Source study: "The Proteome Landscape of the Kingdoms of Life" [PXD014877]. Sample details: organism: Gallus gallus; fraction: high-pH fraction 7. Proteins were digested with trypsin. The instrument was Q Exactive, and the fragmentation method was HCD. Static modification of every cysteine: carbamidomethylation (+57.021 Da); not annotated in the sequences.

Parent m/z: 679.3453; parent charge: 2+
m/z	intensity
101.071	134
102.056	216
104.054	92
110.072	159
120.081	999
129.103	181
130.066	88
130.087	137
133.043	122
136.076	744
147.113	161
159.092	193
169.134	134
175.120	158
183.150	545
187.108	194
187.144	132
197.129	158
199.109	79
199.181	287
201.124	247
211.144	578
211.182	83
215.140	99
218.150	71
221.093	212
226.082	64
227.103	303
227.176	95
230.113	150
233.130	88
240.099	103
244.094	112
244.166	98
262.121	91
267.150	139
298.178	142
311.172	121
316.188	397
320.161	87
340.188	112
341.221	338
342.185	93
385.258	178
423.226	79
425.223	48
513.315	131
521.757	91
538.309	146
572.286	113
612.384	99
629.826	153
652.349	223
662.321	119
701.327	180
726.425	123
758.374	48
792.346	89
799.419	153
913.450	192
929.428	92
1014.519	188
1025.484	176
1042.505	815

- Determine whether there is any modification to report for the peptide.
  No.

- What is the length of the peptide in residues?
  12 residues.

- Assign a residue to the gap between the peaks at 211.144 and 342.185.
  Between the peaks lies a gap of 131.041, matching methionine (M), for which the residue mass is 131.040.

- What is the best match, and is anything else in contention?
    IPMPVNFNEPLS (prob. 99%)

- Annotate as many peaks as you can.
  316.19  y3
211.14  b2
342.19  b3
538.31  b5
652.35  b6
799.42  b7
1042.51  b9
201.12  y2-H2O
298.18  y3-H2O
1025.48  b9-NH3
183.15  a2
311.17  internal PVN
340.19  internal EPL
425.22  internal PMPV
572.29  internal PVNFN
701.33  internal PVNFNE
102.06  imm. E
104.05  imm. M
120.08  imm. F

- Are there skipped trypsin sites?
  No site was missed.